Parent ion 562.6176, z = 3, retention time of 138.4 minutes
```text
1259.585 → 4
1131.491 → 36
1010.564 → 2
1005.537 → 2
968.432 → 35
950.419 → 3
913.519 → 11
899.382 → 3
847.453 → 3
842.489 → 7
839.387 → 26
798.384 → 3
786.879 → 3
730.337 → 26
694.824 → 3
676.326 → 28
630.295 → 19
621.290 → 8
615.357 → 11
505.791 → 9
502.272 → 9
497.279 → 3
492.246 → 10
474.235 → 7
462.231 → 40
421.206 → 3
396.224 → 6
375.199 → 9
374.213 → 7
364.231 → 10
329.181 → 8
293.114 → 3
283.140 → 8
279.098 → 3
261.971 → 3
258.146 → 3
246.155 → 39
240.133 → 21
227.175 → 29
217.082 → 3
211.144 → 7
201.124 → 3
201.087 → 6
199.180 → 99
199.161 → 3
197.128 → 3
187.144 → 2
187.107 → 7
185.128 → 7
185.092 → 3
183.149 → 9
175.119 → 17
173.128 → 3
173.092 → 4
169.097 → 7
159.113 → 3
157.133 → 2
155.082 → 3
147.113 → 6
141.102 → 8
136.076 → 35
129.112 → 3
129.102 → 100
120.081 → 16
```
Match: LLAEKYEYDVSEAR
ID confidence: firm
Formula: C75H116N18O26; Theoretical neutral mass: 1684.8308 Da; Share of listed intensity explained: 67%; Bonds covered: 12 of 13
Assignments: y1 (175.12); y2 (246.16); y3 (375.20); y4 (462.23); y6 (676.33); y7 (839.39); y8 (968.43); y9 (1131.49); y10 (1259.59); y10²⁺ (630.30); y11²⁺ (694.82); y12²⁺ (730.34); y13²⁺ (786.88); b2 (227.18); b7 (847.45); y8-H2O (950.42); y10-H2O²⁺ (621.29); a2 (199.18); internal-LA-CO (157.13); internal-VS-CO (159.11); internal-VS-H2O (169.10); internal-AE-CO (173.09); internal-LA (185.13); internal-VS (187.11); internal-AE (201.09); internal-SE (217.08); internal-EK-H2O (240.13); internal-EK (258.15); internal-YD (279.10); internal-YE (293.11); internal-AEK (329.18); internal-EKY (421.21); internal-AEKY (492.25); imm(R) (129.11); imm(Y) (136.08)

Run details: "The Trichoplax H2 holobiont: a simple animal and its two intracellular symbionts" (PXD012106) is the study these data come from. The sample material stems from Trichoplax sp. H2. Conditions of this sample: material: whole animals. Proteins were cut into peptides with trypsin. The spectra come from Q Exactive, and fragmentation was by HCD.